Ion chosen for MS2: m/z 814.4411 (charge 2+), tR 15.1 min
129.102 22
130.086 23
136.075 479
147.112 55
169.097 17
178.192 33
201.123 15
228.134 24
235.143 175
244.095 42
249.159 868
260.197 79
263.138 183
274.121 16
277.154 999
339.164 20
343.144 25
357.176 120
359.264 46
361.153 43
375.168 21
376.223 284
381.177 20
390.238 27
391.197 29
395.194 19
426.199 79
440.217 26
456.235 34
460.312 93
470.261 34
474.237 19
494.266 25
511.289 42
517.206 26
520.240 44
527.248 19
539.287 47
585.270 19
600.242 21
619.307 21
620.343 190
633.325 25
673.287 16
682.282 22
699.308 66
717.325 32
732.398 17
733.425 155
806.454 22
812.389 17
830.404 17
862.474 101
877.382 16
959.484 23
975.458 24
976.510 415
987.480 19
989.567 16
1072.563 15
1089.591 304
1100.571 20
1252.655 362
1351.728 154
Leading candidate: LYVYINELC[Carbamidomethyl]TVLK
Est. probability: 0.99
Elemental formula: C76H122N16O21S; Explained intensity: 90%; Neutral mass: 1626.868 Da
Matched peaks:
* 129.102 = y1-H2O
* 130.086 = y1-NH3
* 136.075 = immonium Y
* 147.112 = y1
* 201.123 = internal-TV
* 228.134 = internal-IN
* 235.143 = internal-YV-CO
* 249.159 = a2
* 260.197 = y2
* 263.138 = internal-YV
* 274.121 = internal-LC[Carbamidomethyl]
* 277.154 = b2
* 339.164 = internal-INE-H2O
* 343.144 = internal-C[Carbamidomethyl]TV-H2O
* 357.176 = internal-INE
* 359.264 = y3
* 361.153 = internal-C[Carbamidomethyl]TV
* 375.168 = internal-LC[Carbamidomethyl]T
* 376.223 = b3
* 391.197 = internal-YIN
* 426.199 = internal-YVY
* 460.312 = y4
* 470.261 = internal-INEL
* 474.237 = internal-LC[Carbamidomethyl]TV
* 511.289 = a4
* 517.206 = internal-NELC[Carbamidomethyl]
* 520.240 = internal-YINE
* 539.287 = b4
* 620.343 = y5
* 733.425 = y6
* 862.474 = y7
* 959.484 = y8-NH3
* 976.510 = y8
* 1072.563 = y9-NH3
* 1089.591 = y9
* 1252.655 = y10
* 1351.728 = y11

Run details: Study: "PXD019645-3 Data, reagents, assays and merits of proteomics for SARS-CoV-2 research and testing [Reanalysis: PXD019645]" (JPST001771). The sample: material: cells. The peptides result from digestion with trypsin. Spectrometer: Orbitrap Fusion Lumos.